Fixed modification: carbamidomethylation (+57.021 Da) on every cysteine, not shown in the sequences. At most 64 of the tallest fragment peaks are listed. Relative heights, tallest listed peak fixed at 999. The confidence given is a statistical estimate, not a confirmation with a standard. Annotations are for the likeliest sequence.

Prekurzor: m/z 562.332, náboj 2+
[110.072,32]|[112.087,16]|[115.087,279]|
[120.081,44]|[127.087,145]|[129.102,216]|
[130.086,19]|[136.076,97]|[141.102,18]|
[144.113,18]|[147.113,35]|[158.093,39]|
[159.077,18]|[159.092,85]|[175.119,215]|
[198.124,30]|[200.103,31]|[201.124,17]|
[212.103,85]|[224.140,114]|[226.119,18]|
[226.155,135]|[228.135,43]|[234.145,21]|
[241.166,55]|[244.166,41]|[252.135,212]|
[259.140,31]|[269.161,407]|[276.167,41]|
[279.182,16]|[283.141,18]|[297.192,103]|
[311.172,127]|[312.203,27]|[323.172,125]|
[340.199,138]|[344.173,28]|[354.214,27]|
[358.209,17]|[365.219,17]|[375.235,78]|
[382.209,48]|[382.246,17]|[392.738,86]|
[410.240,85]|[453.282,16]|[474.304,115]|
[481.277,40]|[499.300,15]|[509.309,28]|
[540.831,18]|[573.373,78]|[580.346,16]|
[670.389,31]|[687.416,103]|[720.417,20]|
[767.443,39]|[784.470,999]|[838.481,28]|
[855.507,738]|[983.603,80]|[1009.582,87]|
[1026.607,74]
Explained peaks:
mz,ion
175.119,y1 +R
276.167,y2 +T
375.235,y3 +V
474.304,y4 +V
573.373,y5 +V
687.416,y6 +N
784.470,y7 +P
392.738,y7++
855.507,y8 +A
983.603,y9 +K
269.161,b2 +[+43.0058]-PK
340.199,b3 +A
158.093,y1-NH3
259.140,y2-NH3
358.209,y3-NH3
670.389,y6-NH3
767.443,y7-NH3
838.481,y8-NH3
252.135,b2-NH3
323.172,b3-NH3
241.166,a2
312.203,a3
201.124,int VT
212.103,int PN
283.141,int APN
297.192,int KAP
311.172,int PNV
382.209,int APNV
410.240,int PNVV
509.309,int PNVVV
112.087,imm. R-NH3
Rank 1: [+43.0058]-PKAPNVVVTR
Reliability: 0.98
Share of listed intensity explained: 70%
Protein: Rho GDP-dissociation inhibitor 2 (ARHGDIB, P52566)
Taxon: Homo sapiens
Precursor neutral mass: 1122.649 Da
Residues whose order the peaks leave open: none

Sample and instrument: The specimen is from Homo sapiens. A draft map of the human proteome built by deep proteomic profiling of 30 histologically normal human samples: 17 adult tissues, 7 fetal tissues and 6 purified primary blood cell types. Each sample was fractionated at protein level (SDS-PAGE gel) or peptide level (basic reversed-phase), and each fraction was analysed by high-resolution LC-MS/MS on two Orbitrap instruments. How were the ions fragmented? By HCD.